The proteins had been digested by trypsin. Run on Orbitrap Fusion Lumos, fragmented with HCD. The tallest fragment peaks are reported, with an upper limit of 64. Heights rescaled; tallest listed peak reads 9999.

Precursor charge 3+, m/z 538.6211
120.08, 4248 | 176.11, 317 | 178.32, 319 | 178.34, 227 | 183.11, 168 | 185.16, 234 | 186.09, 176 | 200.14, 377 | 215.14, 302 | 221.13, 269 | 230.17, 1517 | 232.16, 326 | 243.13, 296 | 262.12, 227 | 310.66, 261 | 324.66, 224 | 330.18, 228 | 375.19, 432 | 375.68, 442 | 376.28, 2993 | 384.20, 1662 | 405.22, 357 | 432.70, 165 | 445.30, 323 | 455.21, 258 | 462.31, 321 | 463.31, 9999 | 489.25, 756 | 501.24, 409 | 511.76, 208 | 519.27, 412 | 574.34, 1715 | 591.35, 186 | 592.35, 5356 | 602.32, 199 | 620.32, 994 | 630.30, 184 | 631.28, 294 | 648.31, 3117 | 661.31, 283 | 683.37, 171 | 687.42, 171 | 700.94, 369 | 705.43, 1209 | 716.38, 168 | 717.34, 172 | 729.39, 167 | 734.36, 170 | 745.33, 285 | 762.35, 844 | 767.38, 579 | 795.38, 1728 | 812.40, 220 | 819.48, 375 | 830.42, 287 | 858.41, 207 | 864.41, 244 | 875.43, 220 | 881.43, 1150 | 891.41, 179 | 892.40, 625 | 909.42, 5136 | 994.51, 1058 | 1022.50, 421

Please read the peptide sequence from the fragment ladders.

Since the precursor at m/z 538.6211 has charge 3+, its neutral mass is 1612.841 Da.

y ladder (C-terminus first), start = water + proton (19.018):
y1 376.28: +357.26 = K(+229.16)
y2 463.31: +87.03 = S
y3 592.35: +129.04 = E
y4 705.43: +113.08 = L/I
y5 819.48: +114.05 = N
End of the y ladder to MH+: 794.37 = a gap that this step does not resolve

The b-ion series, read from the N-terminus, with a start of 1.007 (one proton):
b(n) 405.22: +404.21 = a gap that this step does not resolve
b(n) 519.27: +114.05 = N
b(n) 648.31: +129.04 = E
b(n) 795.38: +147.07 = F
b(n) 909.42: +114.04 = N
b(n) 1022.50: +113.08 = L/I
Mass difference, last b ion to MH+ minus H2O: 573.34 = a gap that this step does not resolve

Putting the steps together: [404.21]NEFNLESK(+229.16). This is not a full sequence. I and L are not distinguished.

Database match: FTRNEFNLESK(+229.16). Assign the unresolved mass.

404.21: FTR, 404.217 by calculation
The peptide's calculated mass is 1612.841 Da.

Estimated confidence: secure, 99%
Interpreted peaks: 120.08 [F immonium]; 215.14 [internal LE-CO]; 221.13 [a2]; 230.17 [tag ion]; 232.16 [y2++]; 243.13 [internal LE]; 262.12 [internal FN]; 324.66 [b5++]; 376.28 [y1]; 405.22 [b3]; 445.30 [y2-H2O]; 455.21 [b7++]; 463.31 [y2]; 501.24 [internal TRNE]; 511.76 [b8++]; 519.27 [b4]; 574.34 [y3-H2O]; 592.35 [y3]; 620.32 [a5]; 630.30 [b5-H2O]; 631.28 [b5-NH3]; 648.31 [b5]; 683.37 [y9++]; 687.42 [y4-H2O]; 705.43 [y4]; 767.38 [a6]; 795.38 [b6]; 819.48 [y5]; 881.43 [a7]; 891.41 [b7-H2O]; 892.40 [b7-NH3]; 909.42 [b7]; 994.51 [a8]; 1022.50 [b8]